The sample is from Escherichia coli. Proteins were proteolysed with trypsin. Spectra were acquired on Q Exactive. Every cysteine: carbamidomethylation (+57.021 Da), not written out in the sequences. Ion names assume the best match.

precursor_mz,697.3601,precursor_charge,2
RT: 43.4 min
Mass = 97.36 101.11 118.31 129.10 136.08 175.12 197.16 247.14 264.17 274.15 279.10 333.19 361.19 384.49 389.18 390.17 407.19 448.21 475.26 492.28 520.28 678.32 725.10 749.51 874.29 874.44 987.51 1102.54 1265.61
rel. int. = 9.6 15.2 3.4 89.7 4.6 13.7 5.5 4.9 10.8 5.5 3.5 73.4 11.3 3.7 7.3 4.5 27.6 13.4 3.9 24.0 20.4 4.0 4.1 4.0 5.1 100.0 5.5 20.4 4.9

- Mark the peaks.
  175.12 -> y1 | 333.19 -> y3 | 448.21 -> y4 | 678.32 -> y6 | 874.44 -> y8 | 1102.54 -> y10 | 1265.61 -> y11 | 407.19 -> b3 | 520.28 -> b4 | 274.15 -> b2-H2O | 389.18 -> b3-H2O | 390.17 -> b3-NH3 | 101.11 -> a1 | 264.17 -> a2 | 492.28 -> a4 | 279.10 -> int. YD | 136.08 -> imm(Y)

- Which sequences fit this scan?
  - KYDIPVVMDSAR (near certain)

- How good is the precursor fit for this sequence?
  With a calculated m/z of 697.3608, the error comes to -1.1 ppm.

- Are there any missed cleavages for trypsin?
  1, C-terminal to K1.